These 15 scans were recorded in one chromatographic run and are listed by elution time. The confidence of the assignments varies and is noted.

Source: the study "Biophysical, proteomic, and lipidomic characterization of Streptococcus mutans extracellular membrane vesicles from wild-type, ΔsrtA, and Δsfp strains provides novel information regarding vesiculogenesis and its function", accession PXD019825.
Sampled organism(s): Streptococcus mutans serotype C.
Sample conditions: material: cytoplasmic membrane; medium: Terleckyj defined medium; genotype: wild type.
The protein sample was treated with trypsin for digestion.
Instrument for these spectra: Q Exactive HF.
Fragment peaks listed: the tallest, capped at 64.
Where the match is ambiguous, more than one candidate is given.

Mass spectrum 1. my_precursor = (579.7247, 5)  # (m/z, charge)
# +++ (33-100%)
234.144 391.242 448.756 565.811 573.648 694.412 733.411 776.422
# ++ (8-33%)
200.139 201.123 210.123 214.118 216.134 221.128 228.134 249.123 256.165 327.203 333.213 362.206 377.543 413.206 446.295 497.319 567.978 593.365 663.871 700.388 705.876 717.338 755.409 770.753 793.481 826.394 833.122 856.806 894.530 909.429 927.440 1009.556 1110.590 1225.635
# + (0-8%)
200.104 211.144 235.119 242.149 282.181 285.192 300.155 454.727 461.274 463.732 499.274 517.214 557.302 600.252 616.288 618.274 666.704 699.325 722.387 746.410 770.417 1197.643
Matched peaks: 497.319: y4, 391.242: y7++, 448.756: y8++, 565.811: y10++, 377.543: y10+++, 663.871: y12++, 666.704: y18+++, 700.388: y19+++, 733.411: y20+++, 776.422: y21+++, 833.122: y23+++, 856.806: y24+++, 256.165: b3, 327.203: b4, 557.302: y10-NH3++, 705.876: y13-NH3++, 755.409: y14-NH3++, 200.104: int. AAG, 214.118: int. AAA, 242.149: int. AGL, 300.155: int. GLE
Candidates, best first:
  ALAAAGLEVTSIRDVTPVPHN(deam)GARPPKR (good, 85%)
  none of these (speculative, 15%)
Mods: deamidation on N21
Calculated mass: 2893.5886 Da
Precursor mass error: -0.5 ppm
Bonds covered: 12 of 27
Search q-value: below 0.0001
Species: Streptococcus mutans

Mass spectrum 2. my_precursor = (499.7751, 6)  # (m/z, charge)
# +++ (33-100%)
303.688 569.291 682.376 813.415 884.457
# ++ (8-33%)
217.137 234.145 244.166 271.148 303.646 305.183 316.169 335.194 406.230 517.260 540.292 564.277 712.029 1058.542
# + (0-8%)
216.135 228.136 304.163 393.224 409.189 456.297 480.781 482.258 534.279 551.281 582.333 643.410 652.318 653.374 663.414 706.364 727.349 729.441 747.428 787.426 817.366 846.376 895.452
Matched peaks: 234.145: y2, 305.183: y3, 406.230: y4, 534.279: y5, 480.781: y9++, 817.366: b7, 409.189: b7++, 712.029: b20+++, 787.426: b22+++, 216.135: y2-H2O, 517.260: y5-NH3, 1058.542: b20-H2O++
Candidates, best first:
  MASKDFHIVAETGIHARPATLLVQTASK as its M+1 isotope (good, 85%)
  none of these (speculative, 15%)
Mods: none
Calculated mass: 2991.5964 Da
Bonds covered: 8 of 27
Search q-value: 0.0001
Species: Streptococcus mutans

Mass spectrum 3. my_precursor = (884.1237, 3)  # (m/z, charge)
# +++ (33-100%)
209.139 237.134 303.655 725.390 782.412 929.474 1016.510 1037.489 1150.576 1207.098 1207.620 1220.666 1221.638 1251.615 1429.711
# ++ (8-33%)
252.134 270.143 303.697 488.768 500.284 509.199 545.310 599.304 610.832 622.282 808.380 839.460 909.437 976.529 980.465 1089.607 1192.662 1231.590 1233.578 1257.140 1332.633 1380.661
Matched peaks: 500.284: y4, 725.390: y6, 782.412: y7, 929.474: y8, 1016.510: y9, 1231.590: y11, 1332.633: y12, 1429.711: y13, 1207.098: y21++, 237.134: b2, 976.529: b8, 488.768: b8++, 1089.607: b9, 545.310: b9++, 1220.666: b10, 610.832: b10++, 209.139: a2, 1192.662: a10
Candidates, best first:
  HVNINRIEIMPTSQSFGPQPVER as its M+1 isotope (firm, 99%)
Mods: none
Calculated mass: 2648.3493 Da
Bonds covered: 11 of 22
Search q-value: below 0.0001
Species: Streptococcus mutans

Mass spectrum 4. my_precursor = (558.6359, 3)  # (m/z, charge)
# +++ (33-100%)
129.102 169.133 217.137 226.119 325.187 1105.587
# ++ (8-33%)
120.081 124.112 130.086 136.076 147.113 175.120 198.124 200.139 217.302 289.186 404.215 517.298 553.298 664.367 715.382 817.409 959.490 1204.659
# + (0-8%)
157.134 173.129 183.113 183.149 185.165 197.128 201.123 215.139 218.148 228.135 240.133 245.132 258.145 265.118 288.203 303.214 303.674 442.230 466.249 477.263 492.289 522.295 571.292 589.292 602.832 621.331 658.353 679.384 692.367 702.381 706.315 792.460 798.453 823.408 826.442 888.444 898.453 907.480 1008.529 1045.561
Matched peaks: 147.113: y1, 218.148: y2, 289.186: y3, 404.215: y4, 517.298: y5, 664.367: y6, 792.460: y7, 907.480: y8, 1008.529: y9, 1105.587: y10, 553.298: y10++, 1204.659: y11, 602.832: y11++, 715.382: y13++, 477.263: y13+++, 245.132: b2, 129.102: y1-H2O, 130.086: y1-NH3, 200.139: y2-H2O, 201.123: y2-NH3, 658.353: y12-NH3++, 217.137: a2, 325.187: int. PQV, 442.230: int. PTDK, 702.381: int. PTDKFI, 120.081: immonium F
Candidates, best first:
  LMPQVPTDKFIDAAK (firm, 99%)
Mods: none
Calculated mass: 1672.8858 Da
Precursor mass error: +0.0 ppm
Bonds covered: 12 of 14
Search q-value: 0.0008
Species: Streptococcus mutans

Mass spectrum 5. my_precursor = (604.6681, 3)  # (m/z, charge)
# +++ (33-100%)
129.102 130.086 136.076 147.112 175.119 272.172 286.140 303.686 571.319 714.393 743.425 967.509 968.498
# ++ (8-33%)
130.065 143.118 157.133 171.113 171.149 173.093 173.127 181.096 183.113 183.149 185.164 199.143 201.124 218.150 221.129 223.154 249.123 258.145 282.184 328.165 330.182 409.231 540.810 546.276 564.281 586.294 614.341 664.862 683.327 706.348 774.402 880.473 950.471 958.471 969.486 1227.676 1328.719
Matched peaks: 147.112: y1, 743.425: y6, 880.473: y7, 967.509: y8, 540.810: y9++, 1227.676: y10, 614.341: y10++, 1328.719: y11, 664.862: y11++, 714.393: y12++, 286.140: b3, 129.102: y1-H2O, 130.086: y1-NH3, 258.145: a3
Candidates, best first:
  N(deam)GIVVTFISHPEELKK (good, 90%)
Mods: deamidation on N1
Calculated mass: 1810.9829 Da
Precursor mass error: -0.2 ppm
Bonds covered: 9 of 15
Species: Streptococcus mutans

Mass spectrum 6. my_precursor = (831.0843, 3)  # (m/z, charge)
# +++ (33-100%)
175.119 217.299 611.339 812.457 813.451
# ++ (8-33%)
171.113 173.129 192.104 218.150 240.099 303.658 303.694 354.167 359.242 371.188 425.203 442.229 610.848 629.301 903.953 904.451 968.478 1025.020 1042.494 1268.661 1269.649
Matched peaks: 218.150: y2, 903.953: y17++, 968.478: y18++, 1025.020: y19++, 371.188: b3, 442.229: b4, 240.099: b2-H2O, 354.167: b3-NH3, 425.203: b4-NH3, 904.451: y17++ isotope
Candidates, best first:
  QELALEFGATDIVEERGEEGVAK as its M+1 isotope (tentative, 60%)
  none of these (tentative, 40%)

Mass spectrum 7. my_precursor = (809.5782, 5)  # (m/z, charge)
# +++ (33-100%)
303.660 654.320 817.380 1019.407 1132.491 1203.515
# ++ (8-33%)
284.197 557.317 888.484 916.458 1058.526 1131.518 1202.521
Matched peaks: 1058.526: y8, 654.320: b6, 817.380: b7, 916.458: b8, 284.197: int. LGI
Candidates, best first:
  RVPDDAYVTNPNQLGIDHFEFNNPDDYRYSNDLK as its M+2 isotope (speculative, 30%)
  RVPDDAYVTNPN(deam)QLGIDHFEFNNPDDYRYSNDLK as its M+1 isotope (speculative, 5%)
  RVPDDAYVTN(deam)PNQLGIDHFEFNNPDDYRYSNDLK as its M+1 isotope (speculative, 5%)
  RVPDDAYVTNPNQLGIDHFEFN(deam)NPDDYRYSNDLK as its M+1 isotope (speculative, 5%)
  none of these (tentative, 55%)

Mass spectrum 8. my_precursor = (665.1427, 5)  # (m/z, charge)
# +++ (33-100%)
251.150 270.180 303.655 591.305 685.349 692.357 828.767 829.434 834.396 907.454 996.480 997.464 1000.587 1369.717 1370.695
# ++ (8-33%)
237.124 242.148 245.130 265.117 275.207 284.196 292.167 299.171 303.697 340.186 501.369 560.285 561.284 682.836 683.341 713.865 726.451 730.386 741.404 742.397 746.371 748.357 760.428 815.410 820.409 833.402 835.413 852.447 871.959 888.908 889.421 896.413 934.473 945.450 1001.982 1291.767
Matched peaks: 591.305: y5, 692.357: y6, 820.409: y7, 907.454: y8, 871.959: y16++, 888.908: b15++, 945.450: b16++, 1001.982: b17++, 889.421: y8-H2O, 265.117: a2, 340.186: int. IPE
Candidates, best first:
  EYDKANSEKVEHFAQIIPEIASQTSSLER as its M+2 isotope (good, 90%)
Mods: none
Calculated mass: 3318.6368 Da
Bonds covered: 8 of 28
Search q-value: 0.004
Species: Streptococcus mutans

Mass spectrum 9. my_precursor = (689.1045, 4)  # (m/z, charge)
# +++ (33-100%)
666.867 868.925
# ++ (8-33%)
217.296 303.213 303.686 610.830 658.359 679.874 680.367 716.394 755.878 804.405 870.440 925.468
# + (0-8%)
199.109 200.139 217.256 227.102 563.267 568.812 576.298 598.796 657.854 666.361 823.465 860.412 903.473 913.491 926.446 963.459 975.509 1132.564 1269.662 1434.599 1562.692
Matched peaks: 303.213: y2, 199.109: y4+++, 755.878: y12++, 868.925: y14++, 925.468: y15++, 563.267: b6, 804.405: b8, 903.473: b9, 860.412: y14-NH3++, 200.139: a3, 227.102: int. PE
Candidates, best first:
  VAGGFMLQVLPEASEEEITRYEKR as its M+1 isotope (good, 90%)
Mods: none
Calculated mass: 2751.3902 Da
Bonds covered: 7 of 23
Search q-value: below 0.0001
Species: Streptococcus mutans

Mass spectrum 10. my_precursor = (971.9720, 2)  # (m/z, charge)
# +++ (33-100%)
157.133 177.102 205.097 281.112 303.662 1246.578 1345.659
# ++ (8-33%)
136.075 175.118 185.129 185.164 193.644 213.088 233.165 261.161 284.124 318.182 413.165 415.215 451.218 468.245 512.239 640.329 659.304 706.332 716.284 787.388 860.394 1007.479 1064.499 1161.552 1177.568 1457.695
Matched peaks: 281.112: y2, 451.218: y4, 1457.695: y13, 185.129: b2, 415.215: b4, 706.332: b7, 1246.578: b12, 1345.659: b13, 468.245: b5-H2O, 157.133: a2, 284.124: int. PGE, 318.182: int. FLG, 413.165: int. PGEE, 659.304: int. PGEEVF, 136.075: immonium Y
Candidates, best first:
  AIETAGYKPGEEVFLGFD (good, 90%)
Mods: none
Calculated mass: 1941.9360 Da
Precursor mass error: -3.4 ppm
Bonds covered: 8 of 17
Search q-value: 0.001
Species: Streptococcus mutans

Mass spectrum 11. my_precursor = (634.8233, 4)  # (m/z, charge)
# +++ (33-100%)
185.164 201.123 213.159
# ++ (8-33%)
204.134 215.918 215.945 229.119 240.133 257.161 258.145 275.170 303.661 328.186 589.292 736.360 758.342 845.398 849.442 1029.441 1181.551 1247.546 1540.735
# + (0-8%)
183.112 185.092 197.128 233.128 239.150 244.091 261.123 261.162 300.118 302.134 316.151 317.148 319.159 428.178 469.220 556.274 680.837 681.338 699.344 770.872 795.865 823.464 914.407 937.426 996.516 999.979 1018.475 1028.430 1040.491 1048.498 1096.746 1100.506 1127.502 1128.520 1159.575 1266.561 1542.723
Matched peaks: nothing assigned
Candidates, best first: unknown

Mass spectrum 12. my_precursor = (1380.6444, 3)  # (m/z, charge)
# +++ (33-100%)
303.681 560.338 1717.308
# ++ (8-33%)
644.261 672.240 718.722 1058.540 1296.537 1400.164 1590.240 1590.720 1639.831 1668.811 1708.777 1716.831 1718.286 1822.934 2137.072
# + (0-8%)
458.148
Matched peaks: 560.338: y5, 1058.540: y10, 1822.934: y16, 2137.072: y19, 1590.240: y28++, 1716.831: y31++
Candidates, best first:
  MGSVSMNPGVFSFDSQSEDNSIALNFRYPQGTDAQTIK as its M+1 isotope (speculative, 35%)
  MGSVSMNPGVFSFDSQSEDN(deam)SIALNFRYPQGTDAQTIK (speculative, 15%)
  MGSVSMNPGVFSFDSQ(deam)SEDNSIALNFRYPQGTDAQTIK (speculative, 5%)
  none of these (tentative, 45%)

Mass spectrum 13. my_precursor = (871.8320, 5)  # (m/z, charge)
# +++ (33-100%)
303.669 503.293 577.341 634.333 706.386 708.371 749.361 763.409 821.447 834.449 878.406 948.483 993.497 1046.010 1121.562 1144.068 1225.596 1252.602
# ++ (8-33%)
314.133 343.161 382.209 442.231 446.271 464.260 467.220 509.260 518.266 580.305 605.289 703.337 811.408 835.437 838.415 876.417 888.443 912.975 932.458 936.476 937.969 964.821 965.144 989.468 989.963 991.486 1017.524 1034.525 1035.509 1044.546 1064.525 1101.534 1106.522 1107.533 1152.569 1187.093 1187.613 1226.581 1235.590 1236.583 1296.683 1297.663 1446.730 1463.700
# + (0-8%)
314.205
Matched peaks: 446.271: y4, 503.293: y5, 634.333: y6, 749.361: y7, 878.406: y8, 991.486: y9, 1106.522: y10, 989.468: y17++, 1046.010: y18++, 1144.068: y20++, 1225.596: y21++, 464.260: b4, 577.341: b5, 706.386: b6, 763.409: b7, 382.209: b7++, 834.449: b8, 948.483: b9, 1035.509: b10, 518.266: b10++, 1235.590: b12, 1463.700: b14, 838.415: b16++, 1446.730: b26++, 964.821: b26+++, 1017.524: b10-H2O, 509.260: b10-H2O++, 314.133: int. PDT, 442.231: int. PDTK, 605.289: int. PDTKY, 989.963: y17++ isotope, 1107.533: y10 isotope, 1236.583: b12 isotope
Candidates, best first:
  HVLNLEGANSAELDPDTKYPVIDIMRDQIDIEDMGGTLR as its M+1 isotope (firm, 99%)
Mods: none
Calculated mass: 4353.1257 Da
Bonds covered: 22 of 38
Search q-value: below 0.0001
Species: Streptococcus mutans

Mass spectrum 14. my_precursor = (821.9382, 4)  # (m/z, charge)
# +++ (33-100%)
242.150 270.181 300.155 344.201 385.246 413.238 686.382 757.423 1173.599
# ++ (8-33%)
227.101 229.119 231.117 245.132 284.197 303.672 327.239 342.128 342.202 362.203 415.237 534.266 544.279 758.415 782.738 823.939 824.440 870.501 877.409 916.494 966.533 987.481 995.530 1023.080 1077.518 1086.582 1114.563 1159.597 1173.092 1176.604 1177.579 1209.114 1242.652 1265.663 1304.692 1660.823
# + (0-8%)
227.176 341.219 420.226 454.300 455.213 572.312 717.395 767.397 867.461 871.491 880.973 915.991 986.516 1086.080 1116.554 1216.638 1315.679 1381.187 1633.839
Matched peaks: 362.203: y4, 686.382: y7, 757.423: y8, 870.501: y9, 1114.563: y11, 1242.652: y12, 1633.839: y15, 1173.092: y21++, 300.155: b3, 413.238: b4, 1086.080: b19++, 385.246: a4, 284.197: int. VLA, 342.128: int. PDE, 342.202: int. DII, 344.201: int. IMV, 415.237: int. MVLA, 455.213: int. PDEI, 1173.599: y21++ isotope
Candidates, best first:
  LADIIMVLAPDEIQ(deam)KDIYKDEIAPNLSAGK (fair, 75%)
  none of these (speculative, 25%)

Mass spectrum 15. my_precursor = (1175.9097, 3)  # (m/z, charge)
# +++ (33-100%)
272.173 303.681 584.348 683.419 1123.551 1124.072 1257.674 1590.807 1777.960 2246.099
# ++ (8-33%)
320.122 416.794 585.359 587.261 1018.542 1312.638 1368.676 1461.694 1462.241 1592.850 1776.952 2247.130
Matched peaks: 272.173: y2, 584.348: y6, 683.419: y7, 1257.674: y12, 1590.807: y15, 2246.099: y21, 1123.551: y21++, 1368.676: y25++, 1461.694: y26++, 320.122: int. FGD
Candidates, best first:
  GQFGDVWIEFTPN(deam)EEGKGFEFENAIVGGVVPR (good, 85%)
  none of these (speculative, 15%)
Mods: deamidation on N13
Calculated mass: 3524.6889 Da
Precursor mass error: +5.2 ppm
Bonds covered: 8 of 31
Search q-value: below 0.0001
Species: Streptococcus mutans